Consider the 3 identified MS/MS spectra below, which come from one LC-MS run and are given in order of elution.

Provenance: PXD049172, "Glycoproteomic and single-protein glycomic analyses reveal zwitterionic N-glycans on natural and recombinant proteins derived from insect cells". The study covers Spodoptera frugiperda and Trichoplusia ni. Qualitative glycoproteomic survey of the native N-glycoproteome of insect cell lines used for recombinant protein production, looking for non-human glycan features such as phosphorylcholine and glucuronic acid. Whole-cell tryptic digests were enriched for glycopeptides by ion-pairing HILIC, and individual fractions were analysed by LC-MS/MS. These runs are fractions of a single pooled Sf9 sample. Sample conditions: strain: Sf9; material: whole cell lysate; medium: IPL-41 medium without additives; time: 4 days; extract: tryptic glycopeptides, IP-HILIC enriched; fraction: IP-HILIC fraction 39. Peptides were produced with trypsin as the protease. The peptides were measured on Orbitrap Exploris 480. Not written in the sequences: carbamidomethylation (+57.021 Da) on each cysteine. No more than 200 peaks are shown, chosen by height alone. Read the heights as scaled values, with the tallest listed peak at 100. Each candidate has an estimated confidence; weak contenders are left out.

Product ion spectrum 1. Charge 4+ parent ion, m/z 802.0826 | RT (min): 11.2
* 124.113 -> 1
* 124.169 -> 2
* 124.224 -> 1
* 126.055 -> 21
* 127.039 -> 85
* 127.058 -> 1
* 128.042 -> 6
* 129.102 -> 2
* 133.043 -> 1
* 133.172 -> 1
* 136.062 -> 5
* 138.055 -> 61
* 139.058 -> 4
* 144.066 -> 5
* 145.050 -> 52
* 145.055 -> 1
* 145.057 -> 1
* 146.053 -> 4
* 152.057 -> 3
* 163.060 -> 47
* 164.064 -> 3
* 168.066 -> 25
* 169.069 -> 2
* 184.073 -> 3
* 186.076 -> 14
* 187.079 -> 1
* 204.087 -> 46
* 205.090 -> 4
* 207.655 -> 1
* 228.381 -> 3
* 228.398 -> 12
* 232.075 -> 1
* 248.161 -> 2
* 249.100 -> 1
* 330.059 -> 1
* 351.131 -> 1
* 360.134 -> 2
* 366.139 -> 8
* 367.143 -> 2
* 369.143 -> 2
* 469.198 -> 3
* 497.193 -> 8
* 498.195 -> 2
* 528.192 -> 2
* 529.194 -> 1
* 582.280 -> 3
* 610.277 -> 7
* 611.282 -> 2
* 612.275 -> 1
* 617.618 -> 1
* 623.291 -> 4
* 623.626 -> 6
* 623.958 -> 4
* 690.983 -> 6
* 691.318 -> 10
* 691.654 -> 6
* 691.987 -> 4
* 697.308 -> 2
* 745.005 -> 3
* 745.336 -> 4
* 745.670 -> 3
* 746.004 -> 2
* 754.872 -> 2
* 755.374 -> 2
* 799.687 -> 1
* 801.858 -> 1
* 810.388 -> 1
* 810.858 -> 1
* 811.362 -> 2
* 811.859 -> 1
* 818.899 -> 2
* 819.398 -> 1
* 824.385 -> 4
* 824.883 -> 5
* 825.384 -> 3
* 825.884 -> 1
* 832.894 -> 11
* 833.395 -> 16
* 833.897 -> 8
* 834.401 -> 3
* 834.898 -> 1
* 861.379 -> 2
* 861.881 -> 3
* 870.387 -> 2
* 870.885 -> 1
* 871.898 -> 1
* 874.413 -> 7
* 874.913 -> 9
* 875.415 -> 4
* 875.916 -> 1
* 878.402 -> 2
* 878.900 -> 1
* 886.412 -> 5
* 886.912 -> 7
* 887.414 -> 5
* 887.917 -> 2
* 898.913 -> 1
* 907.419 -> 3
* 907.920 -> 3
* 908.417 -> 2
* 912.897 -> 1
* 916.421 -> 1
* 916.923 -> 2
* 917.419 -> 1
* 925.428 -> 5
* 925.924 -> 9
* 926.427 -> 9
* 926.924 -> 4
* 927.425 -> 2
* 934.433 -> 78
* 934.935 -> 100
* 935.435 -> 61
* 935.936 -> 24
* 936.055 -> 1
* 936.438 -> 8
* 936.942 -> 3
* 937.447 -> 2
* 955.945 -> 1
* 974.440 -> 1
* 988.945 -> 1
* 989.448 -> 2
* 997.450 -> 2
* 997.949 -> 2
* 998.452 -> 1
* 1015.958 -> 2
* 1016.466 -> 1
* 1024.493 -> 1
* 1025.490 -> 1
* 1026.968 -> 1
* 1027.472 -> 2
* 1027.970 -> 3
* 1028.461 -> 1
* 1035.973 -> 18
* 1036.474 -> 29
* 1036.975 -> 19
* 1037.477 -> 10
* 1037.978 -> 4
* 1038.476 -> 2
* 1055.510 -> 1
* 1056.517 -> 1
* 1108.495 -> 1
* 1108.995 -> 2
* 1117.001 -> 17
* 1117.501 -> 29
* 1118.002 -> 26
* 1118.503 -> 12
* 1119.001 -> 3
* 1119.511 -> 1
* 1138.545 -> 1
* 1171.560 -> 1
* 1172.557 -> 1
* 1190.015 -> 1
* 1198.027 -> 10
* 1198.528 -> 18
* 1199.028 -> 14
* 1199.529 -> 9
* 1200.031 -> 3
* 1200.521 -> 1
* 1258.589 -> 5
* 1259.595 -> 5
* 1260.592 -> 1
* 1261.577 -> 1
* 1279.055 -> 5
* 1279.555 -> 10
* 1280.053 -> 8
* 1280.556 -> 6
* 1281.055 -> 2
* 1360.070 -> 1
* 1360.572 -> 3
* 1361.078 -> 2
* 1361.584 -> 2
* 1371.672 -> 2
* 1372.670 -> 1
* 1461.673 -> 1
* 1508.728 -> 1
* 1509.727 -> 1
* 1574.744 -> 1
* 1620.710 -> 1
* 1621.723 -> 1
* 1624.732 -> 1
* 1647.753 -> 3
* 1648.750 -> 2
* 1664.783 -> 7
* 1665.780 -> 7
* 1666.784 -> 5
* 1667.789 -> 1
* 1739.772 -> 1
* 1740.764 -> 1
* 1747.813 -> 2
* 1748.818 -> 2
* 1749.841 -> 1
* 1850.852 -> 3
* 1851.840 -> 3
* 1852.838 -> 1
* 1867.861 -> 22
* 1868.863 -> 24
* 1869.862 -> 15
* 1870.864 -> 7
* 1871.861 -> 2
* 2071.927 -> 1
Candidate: CAQHISFSSRN(HexNAc2Hex7)ETK - 90%
Mods: an N-glycan of composition HexNAc2Hex7 on N11
Calculated mass: 3204.3022 Da
Matched intensity: 64%
Residues the ladder does not order: C1-A2, F7-E12, T13-K14
Explained peaks: [(129.102, "y1-18"), (133.043, "a1"), (138.055, "HexNAc fragment"), (139.058, "HexNAc fragment+i"), (144.066, "HexNAc fragment"), (168.066, "HexNAc-2H2O"), (169.069, "HexNAc-2H2O+i"), (186.076, "HexNAc-H2O"), (187.079, "HexNAc-H2O+i"), (204.087, "HexNAc"), (205.090, "HexNAc+i"), (232.075, "b2"), (248.161, "y2"), (249.100, "b4^2"), (360.134, "b3"), (366.139, "HexHexNAc"), (367.143, "HexHexNAc+i"), (469.198, "a4"), (497.193, "b4"), (498.195, "b4+i"), (528.192, "Hex2HexNAc"), (529.194, "Hex2HexNAc+i"), (582.280, "a5"), (610.277, "b5"), (611.282, "b5+i"), (623.291, "Y1^3"), (623.626, "Y1^3+i"), (623.958, "Y1^3+2i"), (690.983, "Y2^3"), (691.318, "Y2^3+i"), (691.654, "Y2^3+2i"), (691.987, "Y2^3+3i"), (697.308, "b6"), (745.005, "Y3^3"), (745.336, "Y3^3+i"), (745.670, "Y3^3+2i"), (746.004, "Y3^3+3i"), (832.894, "Y0^2"), (833.395, "Y0^2+i"), (833.897, "Y0^2+2i"), (834.401, "Y0^2+3i"), (934.433, "Y1^2"), (934.935, "Y1^2+i"), (935.435, "Y1^2+2i"), (935.936, "Y1^2+3i"), (1035.973, "Y2^2"), (1036.474, "Y2^2+i"), (1036.975, "Y2^2+2i"), (1037.477, "Y2^2+3i"), (1117.001, "Y3^2"), (1117.501, "Y3^2+i"), (1118.002, "Y3^2+2i"), (1118.503, "Y3^2+3i"), (1198.027, "Y4^2"), (1198.528, "Y4^2+i"), (1199.028, "Y4^2+2i"), (1199.529, "Y4^2+3i"), (1279.055, "Y5^2"), (1279.555, "Y5^2+i"), (1280.053, "Y5^2+2i"), (1280.556, "Y5^2+3i"), (1664.783, "Y0"), (1665.780, "Y0+i"), (1666.784, "Y0+2i"), (1667.789, "Y0+3i"), (1867.861, "Y1"), (1868.863, "Y1+i"), (1869.862, "Y1+2i"), (1870.864, "Y1+3i")]

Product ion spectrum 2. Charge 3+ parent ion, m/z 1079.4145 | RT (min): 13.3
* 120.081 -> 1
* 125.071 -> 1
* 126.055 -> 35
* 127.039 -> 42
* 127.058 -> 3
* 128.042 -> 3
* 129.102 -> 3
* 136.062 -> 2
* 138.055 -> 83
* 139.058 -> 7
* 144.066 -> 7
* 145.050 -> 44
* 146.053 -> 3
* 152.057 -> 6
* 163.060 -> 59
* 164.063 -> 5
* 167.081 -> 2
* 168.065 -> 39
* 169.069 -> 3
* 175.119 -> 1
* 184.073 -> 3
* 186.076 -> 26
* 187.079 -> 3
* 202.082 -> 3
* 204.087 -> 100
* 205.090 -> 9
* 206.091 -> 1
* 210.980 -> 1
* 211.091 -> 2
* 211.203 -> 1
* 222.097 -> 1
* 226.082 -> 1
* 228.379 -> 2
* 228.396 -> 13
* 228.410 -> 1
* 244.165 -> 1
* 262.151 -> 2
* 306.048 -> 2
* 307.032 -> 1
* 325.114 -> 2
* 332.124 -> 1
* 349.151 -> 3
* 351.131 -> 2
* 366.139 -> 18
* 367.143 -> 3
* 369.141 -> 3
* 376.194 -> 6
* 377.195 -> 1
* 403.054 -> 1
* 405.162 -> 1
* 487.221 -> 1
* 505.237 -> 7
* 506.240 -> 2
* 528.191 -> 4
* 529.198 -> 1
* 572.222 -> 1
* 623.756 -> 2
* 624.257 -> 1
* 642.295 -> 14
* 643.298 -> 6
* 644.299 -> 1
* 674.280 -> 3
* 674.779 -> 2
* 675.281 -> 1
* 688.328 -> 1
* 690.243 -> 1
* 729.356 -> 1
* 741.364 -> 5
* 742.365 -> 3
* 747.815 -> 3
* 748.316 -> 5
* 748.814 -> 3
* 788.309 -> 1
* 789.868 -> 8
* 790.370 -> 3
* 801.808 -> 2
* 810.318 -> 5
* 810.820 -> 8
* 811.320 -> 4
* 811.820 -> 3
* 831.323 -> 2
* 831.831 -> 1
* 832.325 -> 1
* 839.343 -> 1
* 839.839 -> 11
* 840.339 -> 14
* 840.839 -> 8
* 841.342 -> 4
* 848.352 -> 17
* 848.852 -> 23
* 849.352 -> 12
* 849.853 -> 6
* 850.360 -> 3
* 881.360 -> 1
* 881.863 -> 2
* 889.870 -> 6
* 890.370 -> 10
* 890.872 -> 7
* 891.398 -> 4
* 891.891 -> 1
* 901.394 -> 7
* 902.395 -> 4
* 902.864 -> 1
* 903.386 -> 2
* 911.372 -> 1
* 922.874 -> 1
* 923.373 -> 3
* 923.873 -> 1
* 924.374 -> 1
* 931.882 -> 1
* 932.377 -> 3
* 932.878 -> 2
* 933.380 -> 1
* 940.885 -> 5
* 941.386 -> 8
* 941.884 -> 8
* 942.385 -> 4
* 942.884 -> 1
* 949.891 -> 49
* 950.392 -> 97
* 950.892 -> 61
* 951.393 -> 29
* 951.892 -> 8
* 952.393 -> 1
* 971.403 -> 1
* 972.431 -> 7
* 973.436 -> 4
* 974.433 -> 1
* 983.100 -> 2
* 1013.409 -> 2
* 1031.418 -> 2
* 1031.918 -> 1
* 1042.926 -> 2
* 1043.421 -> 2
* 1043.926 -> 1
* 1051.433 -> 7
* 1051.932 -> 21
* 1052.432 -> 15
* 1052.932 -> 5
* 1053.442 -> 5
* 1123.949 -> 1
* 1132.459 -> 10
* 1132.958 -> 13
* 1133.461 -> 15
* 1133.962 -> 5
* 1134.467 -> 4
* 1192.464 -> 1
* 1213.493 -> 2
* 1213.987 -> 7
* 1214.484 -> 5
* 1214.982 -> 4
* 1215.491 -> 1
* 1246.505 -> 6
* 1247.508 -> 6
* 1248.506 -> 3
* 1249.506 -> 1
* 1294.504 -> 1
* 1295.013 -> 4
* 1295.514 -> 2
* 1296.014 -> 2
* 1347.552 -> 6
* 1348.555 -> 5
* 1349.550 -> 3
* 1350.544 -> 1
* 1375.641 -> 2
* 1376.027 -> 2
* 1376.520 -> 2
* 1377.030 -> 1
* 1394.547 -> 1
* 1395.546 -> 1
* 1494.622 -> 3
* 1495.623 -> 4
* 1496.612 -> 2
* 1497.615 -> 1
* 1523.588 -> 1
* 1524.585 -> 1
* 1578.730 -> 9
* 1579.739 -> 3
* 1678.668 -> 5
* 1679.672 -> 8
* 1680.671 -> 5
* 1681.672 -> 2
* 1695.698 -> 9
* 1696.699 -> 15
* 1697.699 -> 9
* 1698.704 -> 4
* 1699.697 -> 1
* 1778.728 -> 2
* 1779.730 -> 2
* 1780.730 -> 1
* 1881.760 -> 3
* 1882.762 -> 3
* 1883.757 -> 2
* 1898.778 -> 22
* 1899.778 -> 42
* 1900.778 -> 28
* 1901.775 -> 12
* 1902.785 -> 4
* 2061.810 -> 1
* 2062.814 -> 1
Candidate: SN(HexNAc2Hex7)FTNCACVHENSR - 90%
Mods: an N-glycan of composition HexNAc2Hex7 on N2
Calculated mass: 3235.2175 Da
Matched intensity: 60%
Residues the ladder does not order: S1-N2
Explained peaks: [(120.081, "immonium F"), (138.055, "HexNAc fragment"), (139.058, "HexNAc fragment+i"), (144.066, "HexNAc fragment"), (168.065, "HexNAc-2H2O"), (169.069, "HexNAc-2H2O+i"), (175.119, "y1"), (184.073, "b2-18"), (186.076, "HexNAc-H2O"), (187.079, "HexNAc-H2O+i"), (202.082, "b2"), (204.087, "HexNAc"), (205.090, "HexNAc+i"), (206.091, "HexNAc+2i"), (262.151, "y2"), (349.151, "b3"), (366.139, "HexHexNAc"), (367.143, "HexHexNAc+i"), (376.194, "y3"), (377.195, "y3+i"), (505.237, "y4"), (506.240, "y4+i"), (528.191, "Hex2HexNAc"), (529.198, "Hex2HexNAc+i"), (623.756, "y10^2"), (624.257, "y10^2+i"), (642.295, "y5"), (643.298, "y5+i"), (644.299, "y5+2i"), (674.280, "y11^2"), (674.779, "y11^2+i"), (675.281, "y11^2+2i"), (741.364, "y6"), (742.365, "y6+i"), (747.815, "y12^2"), (748.316, "y12^2+i"), (748.814, "y12^2+2i"), (848.352, "Y0^2"), (848.852, "Y0^2+i"), (849.352, "Y0^2+2i"), (849.853, "Y0^2+3i"), (901.394, "y7"), (902.395, "y7+i"), (949.891, "Y1^2"), (950.392, "Y1^2+i"), (950.892, "Y1^2+2i"), (951.393, "Y1^2+3i"), (972.431, "y8"), (973.436, "y8+i"), (974.433, "y8+2i"), (1051.433, "Y2^2"), (1132.459, "y9"), (1213.493, "Y4^2"), (1246.505, "y10"), (1247.508, "y10+i"), (1248.506, "y10+2i"), (1249.506, "y10+3i"), (1294.504, "Y5^2"), (1347.552, "y11"), (1348.555, "y11+i"), (1349.550, "y11+2i"), (1350.544, "y11+3i"), (1494.622, "y12"), (1495.623, "y12+i"), (1695.698, "Y0"), (1696.699, "Y0+i"), (1697.699, "Y0+2i"), (1698.704, "Y0+3i"), (1898.778, "Y1"), (1899.778, "Y1+i"), (1900.778, "Y1+2i"), (1901.775, "Y1+3i")]

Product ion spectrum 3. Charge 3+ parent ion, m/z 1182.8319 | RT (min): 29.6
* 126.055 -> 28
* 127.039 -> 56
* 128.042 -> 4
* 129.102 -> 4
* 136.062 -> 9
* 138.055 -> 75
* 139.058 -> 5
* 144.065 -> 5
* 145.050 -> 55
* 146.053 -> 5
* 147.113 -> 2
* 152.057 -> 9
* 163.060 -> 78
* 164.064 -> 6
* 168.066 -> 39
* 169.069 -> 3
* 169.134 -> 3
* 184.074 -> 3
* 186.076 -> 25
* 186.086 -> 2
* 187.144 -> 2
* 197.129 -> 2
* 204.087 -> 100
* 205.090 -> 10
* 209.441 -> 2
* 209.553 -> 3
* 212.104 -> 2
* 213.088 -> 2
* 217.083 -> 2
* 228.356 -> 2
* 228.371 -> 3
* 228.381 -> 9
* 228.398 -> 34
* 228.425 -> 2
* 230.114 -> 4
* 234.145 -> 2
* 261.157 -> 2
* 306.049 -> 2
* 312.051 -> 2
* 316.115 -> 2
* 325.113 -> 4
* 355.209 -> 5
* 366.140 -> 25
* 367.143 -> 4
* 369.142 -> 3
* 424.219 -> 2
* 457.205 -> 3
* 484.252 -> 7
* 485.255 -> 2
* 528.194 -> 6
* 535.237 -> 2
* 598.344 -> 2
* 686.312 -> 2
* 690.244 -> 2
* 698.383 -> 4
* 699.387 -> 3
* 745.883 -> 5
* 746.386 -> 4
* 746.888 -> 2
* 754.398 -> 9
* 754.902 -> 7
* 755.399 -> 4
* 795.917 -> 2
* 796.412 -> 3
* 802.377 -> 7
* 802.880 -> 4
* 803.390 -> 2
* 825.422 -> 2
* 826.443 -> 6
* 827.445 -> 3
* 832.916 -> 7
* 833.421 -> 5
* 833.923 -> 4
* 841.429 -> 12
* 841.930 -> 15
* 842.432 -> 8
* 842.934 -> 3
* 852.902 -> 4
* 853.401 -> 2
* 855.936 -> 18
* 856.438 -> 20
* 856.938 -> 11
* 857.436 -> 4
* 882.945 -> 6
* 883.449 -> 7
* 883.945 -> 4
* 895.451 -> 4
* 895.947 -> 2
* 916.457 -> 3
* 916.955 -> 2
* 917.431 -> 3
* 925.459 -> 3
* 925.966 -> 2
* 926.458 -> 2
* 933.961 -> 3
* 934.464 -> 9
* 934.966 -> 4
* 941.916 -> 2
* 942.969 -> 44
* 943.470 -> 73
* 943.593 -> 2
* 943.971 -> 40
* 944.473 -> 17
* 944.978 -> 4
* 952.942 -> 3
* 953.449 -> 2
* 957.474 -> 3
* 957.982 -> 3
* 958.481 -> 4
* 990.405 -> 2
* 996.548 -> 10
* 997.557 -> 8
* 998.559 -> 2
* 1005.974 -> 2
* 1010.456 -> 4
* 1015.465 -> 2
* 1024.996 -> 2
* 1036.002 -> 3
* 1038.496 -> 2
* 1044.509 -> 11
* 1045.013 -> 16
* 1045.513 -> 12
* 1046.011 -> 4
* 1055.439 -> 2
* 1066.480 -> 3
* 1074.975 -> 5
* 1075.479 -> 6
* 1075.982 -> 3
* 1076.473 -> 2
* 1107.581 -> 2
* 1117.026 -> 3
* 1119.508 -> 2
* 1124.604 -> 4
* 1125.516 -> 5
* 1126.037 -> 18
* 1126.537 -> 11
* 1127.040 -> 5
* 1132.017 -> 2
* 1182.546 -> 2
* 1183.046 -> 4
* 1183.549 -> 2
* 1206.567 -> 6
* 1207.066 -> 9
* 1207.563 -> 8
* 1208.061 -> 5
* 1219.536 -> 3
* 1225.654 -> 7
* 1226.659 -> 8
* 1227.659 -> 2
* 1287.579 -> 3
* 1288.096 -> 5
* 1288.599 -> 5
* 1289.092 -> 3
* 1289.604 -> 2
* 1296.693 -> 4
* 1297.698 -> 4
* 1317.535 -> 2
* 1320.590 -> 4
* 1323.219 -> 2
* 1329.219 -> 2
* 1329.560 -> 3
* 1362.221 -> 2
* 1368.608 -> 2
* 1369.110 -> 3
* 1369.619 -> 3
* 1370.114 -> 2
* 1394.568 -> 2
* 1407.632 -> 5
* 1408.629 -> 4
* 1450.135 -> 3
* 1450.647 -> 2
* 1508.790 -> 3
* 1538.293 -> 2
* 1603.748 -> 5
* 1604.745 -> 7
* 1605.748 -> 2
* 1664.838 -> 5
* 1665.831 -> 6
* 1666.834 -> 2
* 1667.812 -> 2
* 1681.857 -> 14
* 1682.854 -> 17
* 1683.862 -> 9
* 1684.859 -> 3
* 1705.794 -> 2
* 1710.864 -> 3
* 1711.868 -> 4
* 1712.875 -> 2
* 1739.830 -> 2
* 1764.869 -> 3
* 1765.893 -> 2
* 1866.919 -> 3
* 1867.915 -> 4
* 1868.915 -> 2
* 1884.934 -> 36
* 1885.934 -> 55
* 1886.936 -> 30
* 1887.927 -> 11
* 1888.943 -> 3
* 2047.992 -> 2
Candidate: SSPN(HexNAc2Hex9)ATQGLQTIEHAK - 90%
Mods: an N-glycan of composition HexNAc2Hex9 on N4
Calculated mass: 3545.4773 Da
Matched intensity: 55%
Residues the ladder does not order: P3-N4, G8-L9, T11-I12, H14-K16
Explained peaks: [(129.102, "y1-18"), (138.055, "HexNAc fragment"), (139.058, "HexNAc fragment+i"), (144.065, "HexNAc fragment"), (168.066, "HexNAc-2H2O"), (169.069, "HexNAc-2H2O+i"), (186.076, "HexNAc-H2O"), (186.086, "internal NA"), (204.087, "HexNAc"), (205.090, "HexNAc+i"), (212.104, "internal PN"), (230.114, "internal TQ"), (355.209, "y3"), (366.140, "HexHexNAc"), (367.143, "HexHexNAc+i"), (369.142, "b4-17"), (457.205, "b5"), (484.252, "y4"), (485.255, "y4+i"), (528.194, "Hex2HexNAc"), (698.383, "y6"), (699.387, "y6+i"), (745.883, "y14-17^2"), (746.386, "y14-17^2+i"), (746.888, "y14-17^2+2i"), (754.398, "y14^2"), (754.902, "y14^2+i"), (755.399, "y14^2+2i"), (826.443, "y7"), (827.445, "y7+i"), (841.429, "Y0^2"), (841.930, "Y0^2+i"), (842.432, "Y0^2+2i"), (842.934, "Y0^2+3i"), (942.969, "Y1^2"), (943.470, "Y1^2+i"), (943.971, "Y1^2+2i"), (944.473, "Y1^2+3i"), (996.548, "y9"), (997.557, "y9+i"), (998.559, "y9+2i"), (1044.509, "Y2^2"), (1045.013, "Y2^2+i"), (1045.513, "Y2^2+2i"), (1046.011, "Y2^2+3i"), (1124.604, "y10"), (1206.567, "Y4^2"), (1207.066, "Y4^2+i"), (1207.563, "Y4^2+2i"), (1208.061, "Y4^2+3i"), (1225.654, "y11"), (1226.659, "y11+i"), (1227.659, "y11+2i"), (1287.579, "Y5^2"), (1296.693, "y12"), (1297.698, "y12+i"), (1681.857, "Y0"), (1682.854, "Y0+i"), (1683.862, "Y0+2i"), (1684.859, "Y0+3i"), (1884.934, "Y1"), (1885.934, "Y1+i"), (1886.936, "Y1+2i"), (1887.927, "Y1+3i")]